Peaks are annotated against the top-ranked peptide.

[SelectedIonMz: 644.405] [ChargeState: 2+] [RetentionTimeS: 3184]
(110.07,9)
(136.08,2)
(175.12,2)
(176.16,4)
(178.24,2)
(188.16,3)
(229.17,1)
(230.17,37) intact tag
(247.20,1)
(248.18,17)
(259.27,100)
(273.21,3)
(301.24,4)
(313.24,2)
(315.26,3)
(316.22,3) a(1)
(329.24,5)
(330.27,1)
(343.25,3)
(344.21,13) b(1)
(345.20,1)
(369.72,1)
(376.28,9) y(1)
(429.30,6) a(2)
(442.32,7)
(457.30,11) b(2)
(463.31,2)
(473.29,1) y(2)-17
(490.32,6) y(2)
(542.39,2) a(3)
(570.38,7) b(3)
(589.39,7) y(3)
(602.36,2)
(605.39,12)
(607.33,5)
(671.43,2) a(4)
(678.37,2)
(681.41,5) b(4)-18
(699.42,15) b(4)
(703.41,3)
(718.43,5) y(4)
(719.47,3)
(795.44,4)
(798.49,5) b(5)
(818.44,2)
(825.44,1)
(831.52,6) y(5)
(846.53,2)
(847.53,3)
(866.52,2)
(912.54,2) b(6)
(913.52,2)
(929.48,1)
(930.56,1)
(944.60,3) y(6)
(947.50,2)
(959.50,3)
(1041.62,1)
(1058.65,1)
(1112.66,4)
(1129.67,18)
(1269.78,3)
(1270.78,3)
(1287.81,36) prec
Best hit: [+229.1629]-NLLEVNK[+229.1629]
Estimated probability: 0.99
Modified residues: a TMT 6/10/11-plex tag on the N-terminus and a TMT 6/10/11-plex tag on K7
Chemical formula: C52[13C]8H104N12[15N]2O16
Calculated mass: 1286.7964 Da
Share of listed intensity explained: 41%
Bond coverage: 6 of 6
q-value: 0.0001
From protein: Probable glucose-1-phosphate cytidylyltransferase (yfnH, O06486)
Protein positions: 236-242
Observed mass: 1286.795 Da
Residues the ladder does not order: none
Probable second peptide in the scan: [+229.1629]-VYDAFSK[+229.1629] (2+), giving y(2) 463.31, b(3) 607.33, b(4) 678.37, b(5) 825.44, y(6) 959.50

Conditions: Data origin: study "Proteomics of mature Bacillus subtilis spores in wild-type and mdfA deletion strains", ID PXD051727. Sample source (organism): Bacillus subtilis PY79. Recorded for this sample: strain: PY79; material: mature spores; extract: high pH reversed-phase peptide fraction; fraction: 5. Proteins were digested with trypsin. The instrument was Orbitrap Fusion.